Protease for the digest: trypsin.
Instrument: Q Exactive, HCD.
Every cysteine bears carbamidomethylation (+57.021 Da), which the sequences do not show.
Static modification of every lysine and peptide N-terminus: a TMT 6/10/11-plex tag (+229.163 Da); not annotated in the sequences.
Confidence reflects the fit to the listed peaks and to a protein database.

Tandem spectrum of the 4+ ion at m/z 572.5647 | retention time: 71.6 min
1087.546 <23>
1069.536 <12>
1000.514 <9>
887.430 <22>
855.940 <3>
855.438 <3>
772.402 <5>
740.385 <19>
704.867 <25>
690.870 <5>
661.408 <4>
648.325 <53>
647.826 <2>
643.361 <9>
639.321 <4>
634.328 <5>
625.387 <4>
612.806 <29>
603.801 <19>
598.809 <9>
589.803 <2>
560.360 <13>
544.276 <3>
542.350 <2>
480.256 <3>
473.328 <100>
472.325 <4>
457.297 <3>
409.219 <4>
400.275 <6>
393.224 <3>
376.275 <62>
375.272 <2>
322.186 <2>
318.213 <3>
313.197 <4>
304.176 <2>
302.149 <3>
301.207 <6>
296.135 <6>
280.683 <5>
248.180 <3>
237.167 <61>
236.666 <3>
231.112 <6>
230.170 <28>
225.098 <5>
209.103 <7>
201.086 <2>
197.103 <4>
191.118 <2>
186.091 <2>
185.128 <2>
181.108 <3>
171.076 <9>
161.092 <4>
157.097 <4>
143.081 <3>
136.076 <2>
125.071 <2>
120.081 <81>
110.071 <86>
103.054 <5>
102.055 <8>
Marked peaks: 102.055 E immonium, 110.071 H immonium, 120.081 F immonium, 157.097 internal VG, 181.108 internal HA-CO, 185.128 internal AL, 197.103 internal SH-CO, 201.086 internal AE, 209.103 internal HA, 225.098 internal SH, 230.170 intact tag, 237.167 y2^2, 280.683 y3^2, 296.135 internal SHA, 301.207 b1, 322.186 internal HAL, 376.275 y1, 393.224 internal HALA, 400.275 b2, 409.219 internal LSHA, 457.297 b3, 473.328 y2, 542.350 y3-H2O, 560.360 y3, 603.801 b10-H2O^2, 612.806 b10^2, 639.321 b11-H2O^2, 643.361 b5, 648.325 b11^2, 661.408 y4, 704.867 b12^2, 740.385 b13^2, 772.402 b6, 855.438 b15-H2O^2, 855.940 b15-H2O^2 iso1, 887.430 b7, 1000.514 b8, 1069.536 b9-H2O, 1087.546 b9
Sequence: AVGDAEDLSHALAFTSPK (confidence 99%)
Mods: only the fixed ones | Theoretical neutral mass: 2286.2262 Da | Error: +1.5 ppm | Explained intensity: 89% | Cleavages seen: 16 of 17 | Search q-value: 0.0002